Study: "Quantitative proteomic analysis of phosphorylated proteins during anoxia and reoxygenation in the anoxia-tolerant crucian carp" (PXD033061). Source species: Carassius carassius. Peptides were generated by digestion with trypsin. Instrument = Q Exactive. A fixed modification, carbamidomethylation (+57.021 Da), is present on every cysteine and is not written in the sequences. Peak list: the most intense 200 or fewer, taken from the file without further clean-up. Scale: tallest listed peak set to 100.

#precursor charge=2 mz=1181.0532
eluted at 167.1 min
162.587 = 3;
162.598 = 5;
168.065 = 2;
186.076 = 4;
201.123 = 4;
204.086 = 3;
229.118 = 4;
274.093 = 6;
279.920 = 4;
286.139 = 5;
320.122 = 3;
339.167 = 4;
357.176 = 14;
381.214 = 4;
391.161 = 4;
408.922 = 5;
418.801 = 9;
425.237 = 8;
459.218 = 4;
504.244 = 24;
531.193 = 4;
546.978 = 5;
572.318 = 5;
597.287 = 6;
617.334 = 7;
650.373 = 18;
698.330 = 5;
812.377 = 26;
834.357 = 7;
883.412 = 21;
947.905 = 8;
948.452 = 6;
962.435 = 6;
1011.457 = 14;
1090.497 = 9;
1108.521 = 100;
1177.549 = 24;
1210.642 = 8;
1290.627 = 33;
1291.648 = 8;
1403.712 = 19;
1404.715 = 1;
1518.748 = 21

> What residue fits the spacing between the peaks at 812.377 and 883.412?
The distance between the peaks is 71.035, which fits the residue mass of alanine (A), 71.037.

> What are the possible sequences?
GDLAFLQDLLS(+79.97)PGAAGGTSEFSK
Certainty: confident, 99%

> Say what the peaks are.
201.123,DL-CO internal
229.118,DL internal
286.139,b3
339.167,b4-H2O
357.176,b4
381.214,y3
504.244,b5
597.287,y5
617.334,b6
698.330,y6
812.377,y8
883.412,y9
1108.521,y12
1177.549,y13-H3PO4
1290.627,y14-H3PO4
1403.712,y15-H3PO4
1404.715,y15-H3PO4 iso1
1518.748,y16-H3PO4

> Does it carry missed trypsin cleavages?
Missed sites: 0.

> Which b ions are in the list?
b3, b4, b5 and b6.

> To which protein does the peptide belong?
Islet cell autoantigen 1-like protein isoform X1 (LOC113093319, A0A6P6P1P6, Carassius auratus), residues 436 to 458 (shared; other genes: 1).